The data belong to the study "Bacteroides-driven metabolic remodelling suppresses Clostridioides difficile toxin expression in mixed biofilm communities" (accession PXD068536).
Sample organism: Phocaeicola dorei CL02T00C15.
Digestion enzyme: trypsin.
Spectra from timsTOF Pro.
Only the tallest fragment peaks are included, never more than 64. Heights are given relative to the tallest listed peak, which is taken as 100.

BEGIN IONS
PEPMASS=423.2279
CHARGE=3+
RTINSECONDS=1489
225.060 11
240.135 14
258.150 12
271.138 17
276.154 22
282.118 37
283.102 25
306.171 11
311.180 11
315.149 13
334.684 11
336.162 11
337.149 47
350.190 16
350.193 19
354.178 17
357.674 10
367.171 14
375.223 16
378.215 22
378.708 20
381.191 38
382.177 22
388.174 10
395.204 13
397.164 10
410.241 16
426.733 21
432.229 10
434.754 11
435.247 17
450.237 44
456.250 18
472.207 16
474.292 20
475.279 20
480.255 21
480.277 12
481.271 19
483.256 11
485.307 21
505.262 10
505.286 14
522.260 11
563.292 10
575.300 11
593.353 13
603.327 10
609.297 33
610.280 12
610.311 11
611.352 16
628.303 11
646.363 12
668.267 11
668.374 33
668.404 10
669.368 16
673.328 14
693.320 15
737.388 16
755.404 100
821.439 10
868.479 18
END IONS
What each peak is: 276.154 y2; 375.223 y3; 474.292 y4; 611.352 y5; 668.374 y6; 334.684 y6^2; 755.404 y7; 868.479 y8; 434.754 y8^2; 737.388 y7-18; 475.279 y9-18^2; 283.102 b3-18; 382.177 b4-18; 271.138 internal GNV; 282.118 internal SGH; 381.191 internal SGHV; 395.204 internal ISGH
ID: EGNVISGHVVEK
Reliability: confident
Modified residues: none | Chemical formula: C54H90N16O19 | Monoisotopic mass: 1266.6568 Da | Mass error: +4.0 ppm | Matched intensity: 37% | Backbone bonds with an ion: 7 of 11